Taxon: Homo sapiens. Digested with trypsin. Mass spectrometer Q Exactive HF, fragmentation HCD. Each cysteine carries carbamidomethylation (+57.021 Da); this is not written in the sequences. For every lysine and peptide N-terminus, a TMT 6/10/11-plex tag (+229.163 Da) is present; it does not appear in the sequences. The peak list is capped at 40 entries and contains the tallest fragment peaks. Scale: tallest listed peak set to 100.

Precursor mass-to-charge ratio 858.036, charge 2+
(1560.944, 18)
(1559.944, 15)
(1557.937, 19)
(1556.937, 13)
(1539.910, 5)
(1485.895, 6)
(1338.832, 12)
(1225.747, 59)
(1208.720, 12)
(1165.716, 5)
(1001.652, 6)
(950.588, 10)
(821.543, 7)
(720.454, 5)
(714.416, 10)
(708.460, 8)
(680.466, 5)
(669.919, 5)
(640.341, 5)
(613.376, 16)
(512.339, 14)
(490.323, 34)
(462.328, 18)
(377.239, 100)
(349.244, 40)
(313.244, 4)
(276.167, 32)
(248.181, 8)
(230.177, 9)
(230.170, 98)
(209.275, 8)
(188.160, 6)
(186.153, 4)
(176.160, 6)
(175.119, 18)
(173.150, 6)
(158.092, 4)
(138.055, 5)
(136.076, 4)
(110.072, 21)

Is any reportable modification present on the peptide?
No reportable modification.

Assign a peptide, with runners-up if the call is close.
FIPGKPVLETR, probability 99%

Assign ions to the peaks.
y1 +R: 175.119
y2 +T: 276.167
y6: 714.416
y9 +PGK: 1225.747
y9^2: 613.376
y10 +I: 1338.832
y10^2: 669.919
b1 +F: 377.239
b2 +I: 490.323
b5 +PGK: 1001.652
b9^2: 720.454
y1-17: 158.092
y9-17: 1208.720
a1: 349.244
a2: 462.328
int. PGK: 512.339
int. PGKPV: 708.460
int. PGKPVL: 821.543
cleaved tag: 230.170

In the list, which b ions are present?
b1, b2, b5 and b9.

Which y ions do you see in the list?
y1, y2, y6, y9 and y10.